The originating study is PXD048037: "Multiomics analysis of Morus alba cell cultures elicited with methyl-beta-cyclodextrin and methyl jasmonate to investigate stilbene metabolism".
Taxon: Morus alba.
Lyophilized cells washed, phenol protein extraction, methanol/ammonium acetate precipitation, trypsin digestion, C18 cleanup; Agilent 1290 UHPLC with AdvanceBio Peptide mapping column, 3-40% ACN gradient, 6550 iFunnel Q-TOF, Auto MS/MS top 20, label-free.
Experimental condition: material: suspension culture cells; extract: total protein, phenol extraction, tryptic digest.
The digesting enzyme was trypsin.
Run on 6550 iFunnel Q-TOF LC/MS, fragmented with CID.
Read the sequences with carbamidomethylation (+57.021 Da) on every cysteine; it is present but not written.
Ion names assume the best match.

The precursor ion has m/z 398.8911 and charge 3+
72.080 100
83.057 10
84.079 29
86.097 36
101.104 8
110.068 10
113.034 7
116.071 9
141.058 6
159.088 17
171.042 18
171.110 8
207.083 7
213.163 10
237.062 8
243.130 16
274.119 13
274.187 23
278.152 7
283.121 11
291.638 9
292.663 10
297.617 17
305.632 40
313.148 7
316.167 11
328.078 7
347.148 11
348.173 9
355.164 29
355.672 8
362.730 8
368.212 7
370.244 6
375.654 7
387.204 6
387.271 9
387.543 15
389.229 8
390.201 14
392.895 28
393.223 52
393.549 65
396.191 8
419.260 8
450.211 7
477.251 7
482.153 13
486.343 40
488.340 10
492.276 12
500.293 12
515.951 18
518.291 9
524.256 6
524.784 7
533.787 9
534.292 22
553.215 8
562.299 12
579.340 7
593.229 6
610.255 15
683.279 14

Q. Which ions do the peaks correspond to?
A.
274.187  y2+ +VR
387.271  y3+ +L
486.343  y4+ +V
533.787  y9++
610.255  b5+
305.632  b5++
355.164  b6++ +V
370.244  y3-NH3+
524.784  y9-H2O++
593.229  b5-NH3+
396.191  b7-NH3++
392.895  prec-H2O+++
393.223  prec-NH3+++
72.080  Imm-V
86.097  Imm-L/I

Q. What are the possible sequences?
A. KNDDHVVLVR
P(correct): 99%

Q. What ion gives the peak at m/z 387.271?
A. m/z: 387.271 | Ion: y3+ | Description: the last 3 residues (LVR), charge 1+